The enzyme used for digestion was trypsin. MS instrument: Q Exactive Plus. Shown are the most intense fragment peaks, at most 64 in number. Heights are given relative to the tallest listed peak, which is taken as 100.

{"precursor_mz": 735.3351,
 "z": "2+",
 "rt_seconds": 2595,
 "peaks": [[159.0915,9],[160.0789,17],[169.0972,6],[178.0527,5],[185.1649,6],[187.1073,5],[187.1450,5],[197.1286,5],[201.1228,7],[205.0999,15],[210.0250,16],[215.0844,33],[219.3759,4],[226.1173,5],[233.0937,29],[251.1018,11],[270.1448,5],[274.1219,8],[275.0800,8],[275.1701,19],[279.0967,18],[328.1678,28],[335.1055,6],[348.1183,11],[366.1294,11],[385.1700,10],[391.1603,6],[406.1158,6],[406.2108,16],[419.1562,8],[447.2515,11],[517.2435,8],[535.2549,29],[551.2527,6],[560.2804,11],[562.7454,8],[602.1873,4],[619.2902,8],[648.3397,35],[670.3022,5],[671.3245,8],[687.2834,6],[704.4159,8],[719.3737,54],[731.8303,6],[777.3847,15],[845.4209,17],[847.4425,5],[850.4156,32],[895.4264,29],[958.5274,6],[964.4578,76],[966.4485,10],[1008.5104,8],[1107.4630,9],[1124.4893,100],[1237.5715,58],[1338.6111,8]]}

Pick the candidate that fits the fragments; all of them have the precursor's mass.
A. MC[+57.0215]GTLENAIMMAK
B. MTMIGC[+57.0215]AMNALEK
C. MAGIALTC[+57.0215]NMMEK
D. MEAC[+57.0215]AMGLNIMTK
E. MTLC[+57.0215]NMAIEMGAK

Candidate E: MTLC[+57.0215]NMAIEMGAK.

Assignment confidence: 0.99
Fragment annotation: 275.1701 y3 | 406.2108 y4 | 535.2549 y5 | 648.3397 y6 | 719.3737 y7 | 850.4156 y8 | 964.4578 y9 | 1124.4893 y10 | 562.7454 y10++ | 1237.5715 y11 | 619.2902 y11++ | 1338.6111 y12 | 233.0937 b2 | 201.1228 y2-NH3 | 517.2435 y5-H2O | 1107.4630 y10-NH3 | 215.0844 b2-H2O | 328.1678 b3-H2O | 205.0999 a2 | 274.1219 internal LC[+57.0215] | 275.0800 internal C[+57.0215]N